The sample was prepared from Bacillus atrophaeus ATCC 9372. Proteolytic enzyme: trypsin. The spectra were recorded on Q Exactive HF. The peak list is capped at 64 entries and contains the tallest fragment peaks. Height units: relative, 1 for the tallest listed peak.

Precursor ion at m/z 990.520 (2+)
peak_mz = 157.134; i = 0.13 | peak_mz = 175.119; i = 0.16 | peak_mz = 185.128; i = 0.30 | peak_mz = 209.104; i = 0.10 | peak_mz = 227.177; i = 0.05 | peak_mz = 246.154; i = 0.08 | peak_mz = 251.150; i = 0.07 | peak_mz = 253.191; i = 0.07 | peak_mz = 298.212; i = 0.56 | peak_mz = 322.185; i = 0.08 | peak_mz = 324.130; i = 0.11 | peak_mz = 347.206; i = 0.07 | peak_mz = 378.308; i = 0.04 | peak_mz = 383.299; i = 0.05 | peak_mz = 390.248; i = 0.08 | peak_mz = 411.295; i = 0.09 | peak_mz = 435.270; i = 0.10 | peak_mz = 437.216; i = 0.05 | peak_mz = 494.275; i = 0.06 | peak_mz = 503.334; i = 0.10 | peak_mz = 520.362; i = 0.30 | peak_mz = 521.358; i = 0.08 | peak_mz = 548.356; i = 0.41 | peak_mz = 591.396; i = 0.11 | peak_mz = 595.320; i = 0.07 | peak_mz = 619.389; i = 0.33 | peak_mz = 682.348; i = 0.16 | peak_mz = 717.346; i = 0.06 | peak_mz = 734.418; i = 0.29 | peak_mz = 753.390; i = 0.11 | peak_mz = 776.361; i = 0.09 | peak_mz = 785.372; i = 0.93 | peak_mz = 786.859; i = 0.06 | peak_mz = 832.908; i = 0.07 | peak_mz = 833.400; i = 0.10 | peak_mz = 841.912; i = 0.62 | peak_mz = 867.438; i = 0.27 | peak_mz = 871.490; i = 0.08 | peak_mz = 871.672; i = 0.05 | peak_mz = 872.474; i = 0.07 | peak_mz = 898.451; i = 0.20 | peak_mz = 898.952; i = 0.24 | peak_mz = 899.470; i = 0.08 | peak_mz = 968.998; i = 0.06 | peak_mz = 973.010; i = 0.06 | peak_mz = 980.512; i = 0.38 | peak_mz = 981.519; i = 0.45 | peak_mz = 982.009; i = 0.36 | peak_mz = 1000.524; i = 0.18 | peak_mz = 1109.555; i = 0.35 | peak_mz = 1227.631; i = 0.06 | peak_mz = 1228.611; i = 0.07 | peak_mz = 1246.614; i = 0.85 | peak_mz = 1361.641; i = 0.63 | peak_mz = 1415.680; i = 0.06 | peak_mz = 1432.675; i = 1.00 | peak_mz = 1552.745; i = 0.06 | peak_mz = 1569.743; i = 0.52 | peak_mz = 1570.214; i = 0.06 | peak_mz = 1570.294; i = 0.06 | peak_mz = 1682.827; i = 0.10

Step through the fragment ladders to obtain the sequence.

Neutral precursor mass: 1979.025 Da, from m/z 990.520 at charge 2+.

y ladder (C-terminus first), start = water + proton (19.018):
y1 175.119: +156.101 = R
y2 246.154: +71.035 = A
y3 347.206: +101.052 = T
y4 494.275: +147.069 = F
y5 595.320: +101.045 = T
y6 682.348: +87.028 = S
y7 753.390: +71.042 = A
y8 867.438: +114.048 = N
y9 980.512: +113.074 = L/I
y10 1109.555: +129.043 = E
y11 1246.614: +137.059 = H
y12 1361.641: +115.027 = D
y13 1432.675: +71.034 = A
y14 1569.743: +137.068 = H
y15 1682.827: +113.084 = L/I
The whole peptide (MH+) lies 297.21 above the last y ion, matching an open gap

Start at 1.007 (a proton) and follow the b series from the N-terminus:
b2 185.128: +184.121 = a gap that fits A + L/I (order open)
b3 298.212: +113.084 = L/I
b4 411.295: +113.083 = L/I
b5 548.356: +137.061 = H
b6 619.389: +71.033 = A
b7 734.418: +115.029 = D
b8 871.490: +137.072 = H
b9 1000.524: +129.034 = E

Reading, N- to C-terminus: [184.121 Da]LLHADHELNASTFTAR (unresolved stretches are given as masses). Leu and Ile weigh the same, so both are written L.

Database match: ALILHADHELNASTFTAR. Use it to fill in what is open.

AL accounts for the 184.121 gap (calc. 184.121).
Calculated mass 1979.022 Da; observed 1979.025 Da.

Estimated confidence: very strong, 99%
Ions assigned: a2 157.134 | y1 175.119 | b2 185.128 | internal HA 209.104 | internal LI 227.177 | y2 246.154 | internal LH 251.150 | b3 298.212 | internal LHA 322.185 | internal HAD 324.130 | y3 347.206 | a4 383.299 | b4 411.295 | internal ILHA 435.270 | internal LHAD 437.216 | y4 494.275 | a5 520.362 | b5 548.356 | a6 591.396 | y5 595.320 | b6 619.389 | y6 682.348 | b7 734.418 | y7 753.390 | y14-H2O++ 776.361 | y14++ 785.372 | y15-H2O++ 832.908 | y15-NH3++ 833.400 | y15++ 841.912 | y8 867.438 | b8 871.490 | y16++ 898.451 | y16++ M+1 898.952 | y9 980.512 | precursor-H2O++ 981.519 | precursor-NH3++ 982.009 | b9 1000.524 | y10 1109.555 | b11 1227.631 | y11-H2O 1228.611 | y11 1246.614 | y12 1361.641 | y13 1432.675 | y14 1569.743 | y15 1682.827